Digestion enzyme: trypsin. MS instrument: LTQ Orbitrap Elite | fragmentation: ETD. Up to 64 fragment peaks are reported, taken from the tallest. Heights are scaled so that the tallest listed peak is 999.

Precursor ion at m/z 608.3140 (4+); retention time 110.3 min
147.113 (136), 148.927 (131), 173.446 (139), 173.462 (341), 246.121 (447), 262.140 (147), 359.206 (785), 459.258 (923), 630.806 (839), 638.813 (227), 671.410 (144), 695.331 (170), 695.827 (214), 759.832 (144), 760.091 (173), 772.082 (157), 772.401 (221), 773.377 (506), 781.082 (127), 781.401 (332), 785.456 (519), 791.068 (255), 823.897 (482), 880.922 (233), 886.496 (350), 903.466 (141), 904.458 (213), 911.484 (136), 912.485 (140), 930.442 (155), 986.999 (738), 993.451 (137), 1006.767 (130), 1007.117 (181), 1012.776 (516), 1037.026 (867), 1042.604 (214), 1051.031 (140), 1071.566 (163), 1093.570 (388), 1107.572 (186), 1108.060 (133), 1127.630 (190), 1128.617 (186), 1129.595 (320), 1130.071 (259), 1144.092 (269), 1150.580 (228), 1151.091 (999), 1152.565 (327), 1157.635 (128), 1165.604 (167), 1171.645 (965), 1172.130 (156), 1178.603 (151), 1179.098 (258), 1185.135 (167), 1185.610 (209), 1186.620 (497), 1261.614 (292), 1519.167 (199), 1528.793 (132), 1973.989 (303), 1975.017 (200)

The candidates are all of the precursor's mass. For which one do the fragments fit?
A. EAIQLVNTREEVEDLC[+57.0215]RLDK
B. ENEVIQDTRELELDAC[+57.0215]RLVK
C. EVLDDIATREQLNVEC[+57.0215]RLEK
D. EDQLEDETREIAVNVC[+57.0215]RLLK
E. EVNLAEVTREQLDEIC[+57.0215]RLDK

A, that is, EAIQLVNTREEVEDLC[+57.0215]RLDK.

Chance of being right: 0.99
Annotated peaks: 147.113: y1+, 262.140: y2+, 246.121: z2+, 359.206: z3+, 630.806: z10++, 695.331: z11++, 773.377: z12++, 823.897: z13++, 880.922: z14++, 986.999: z16++, 1051.031: z17++, 1107.572: z18++, 459.258: c4+, 671.410: c6+, 785.456: c7+, 886.496: c8+, 1042.604: c9+, 1171.645: c10+, 1528.793: c13+, 1037.026: c17++, 1093.570: c18++, 1151.091: c19++, 904.458: z7+H+, 1261.614: z10+H+, 1973.989: z16+H+, 695.827: z11++ isotope